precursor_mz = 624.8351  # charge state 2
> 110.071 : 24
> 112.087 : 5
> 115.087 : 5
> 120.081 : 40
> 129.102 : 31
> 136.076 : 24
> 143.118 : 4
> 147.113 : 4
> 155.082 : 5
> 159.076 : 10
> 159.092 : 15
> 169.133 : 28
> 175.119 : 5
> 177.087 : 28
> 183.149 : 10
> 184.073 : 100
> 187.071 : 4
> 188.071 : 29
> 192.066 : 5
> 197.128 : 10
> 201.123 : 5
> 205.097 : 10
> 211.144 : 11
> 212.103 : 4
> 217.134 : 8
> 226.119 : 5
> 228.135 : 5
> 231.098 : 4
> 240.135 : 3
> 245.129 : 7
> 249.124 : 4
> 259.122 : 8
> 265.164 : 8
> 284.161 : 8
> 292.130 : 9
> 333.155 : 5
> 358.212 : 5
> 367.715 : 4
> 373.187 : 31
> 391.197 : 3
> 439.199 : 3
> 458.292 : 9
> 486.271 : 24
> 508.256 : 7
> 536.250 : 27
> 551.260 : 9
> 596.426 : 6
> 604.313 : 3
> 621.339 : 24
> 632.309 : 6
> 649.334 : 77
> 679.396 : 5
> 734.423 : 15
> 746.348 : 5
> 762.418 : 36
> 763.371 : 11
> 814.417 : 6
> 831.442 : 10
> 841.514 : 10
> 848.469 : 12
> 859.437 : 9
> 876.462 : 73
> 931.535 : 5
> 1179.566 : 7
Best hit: LPFQYINPVSA [firm]
Modified residues: none
Molecular formula: C60H89N13O16
Matched intensity: 51%
Bonds covered: 7 of 10
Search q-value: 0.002
Source protein: Zinc finger protein basonuclin-2 (BNC2, Q6ZN30)
Order taken from the database: L1-P2, P8-V9, S10-A11
Interpreted peaks: y2 177.087 | b2 211.144 | b3 358.212 | b4 486.271 | b5 649.334 | b6 762.418 | b7 876.462 | y2-H2O 159.076 | b5-NH3 632.309 | b7-NH3 859.437 | a2 183.149 | a5 621.339 | a6 734.423 | a7 848.469 | PVS internal 284.161 | PFQ internal 373.187 | YIN internal 391.197 | FQY internal 439.199 | PFQY internal 536.250 | imm. F 120.081 | imm. Y 136.076

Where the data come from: The sample derives from Homo sapiens. Proteogenomic study of the MHC class I immunopeptidome of primary non-small cell lung cancer tumors, using sample-specific RNA-seq databases to identify MHC I-associated peptides and classify them as mutated or unmutated tumor antigens. All runs are tumor samples from individual patients, some injected twice, with no treatment or control groups. Sample conditions: material: lung tumor tissue; clinical group: non-small cell lung carcinoma; extract: MHC class I immunoprecipitation (W6/32), eluted peptides. The peptides were measured without protease digestion. For these measurements the instrument was orbitrap.